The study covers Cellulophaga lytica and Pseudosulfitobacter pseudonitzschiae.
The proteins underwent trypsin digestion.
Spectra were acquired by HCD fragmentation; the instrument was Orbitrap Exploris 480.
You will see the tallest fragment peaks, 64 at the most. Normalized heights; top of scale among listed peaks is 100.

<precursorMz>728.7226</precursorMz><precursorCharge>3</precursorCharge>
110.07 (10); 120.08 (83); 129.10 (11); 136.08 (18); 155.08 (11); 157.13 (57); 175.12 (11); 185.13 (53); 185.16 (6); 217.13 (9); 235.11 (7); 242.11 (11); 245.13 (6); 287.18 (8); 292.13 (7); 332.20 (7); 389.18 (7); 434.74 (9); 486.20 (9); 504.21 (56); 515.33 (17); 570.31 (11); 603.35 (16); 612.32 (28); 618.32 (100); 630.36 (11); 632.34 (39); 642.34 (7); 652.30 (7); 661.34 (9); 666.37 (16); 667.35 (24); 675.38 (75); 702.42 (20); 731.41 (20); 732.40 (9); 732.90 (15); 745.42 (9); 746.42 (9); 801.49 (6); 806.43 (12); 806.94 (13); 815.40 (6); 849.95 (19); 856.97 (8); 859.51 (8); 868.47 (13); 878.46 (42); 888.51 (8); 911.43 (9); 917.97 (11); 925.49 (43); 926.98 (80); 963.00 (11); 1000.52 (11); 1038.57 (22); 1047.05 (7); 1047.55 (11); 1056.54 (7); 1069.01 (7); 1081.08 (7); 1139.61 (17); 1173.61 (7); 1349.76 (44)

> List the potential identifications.
AIFPGSFDPLTLGHTDIINR [0.99]

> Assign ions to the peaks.
| m/z | ion |
|---|---|
| 110.07 | imm(H) |
| 120.08 | imm(F) |
| 155.08 | int. PG |
| 157.13 | a2 |
| 175.12 | y1 |
| 185.13 | b2 |
| 217.13 | int. FP-CO |
| 235.11 | int. SF |
| 242.11 | int. PGS |
| 245.13 | int. FP |
| 292.13 | int. GSF |
| 332.20 | b3 |
| 389.18 | int. FPGS |
| 434.74 | y7 2+ |
| 504.21 | int. PGSFD |
| 515.33 | y4 |
| 570.31 | y10 2+ |
| 618.32 | y17 3+ |
| 630.36 | y5 |
| 666.37 | y12-H2O 2+ |
| 667.35 | y18 3+ |
| 675.38 | y12 2+ |
| 731.41 | y6 |
| 732.90 | y13 2+ |
| 806.43 | y14 2+ |
| 806.94 | y14 2+ iso1 |
| 849.95 | y15 2+ |
| 868.47 | y7 |
| 878.46 | y16 2+ |
| 917.97 | y17-H2O 2+ |
| 925.49 | y8 |
| 926.98 | y17 2+ |
| 1000.52 | y18 2+ |
| 1038.57 | y9 |
| 1139.61 | y10 |
| 1349.76 | y12 |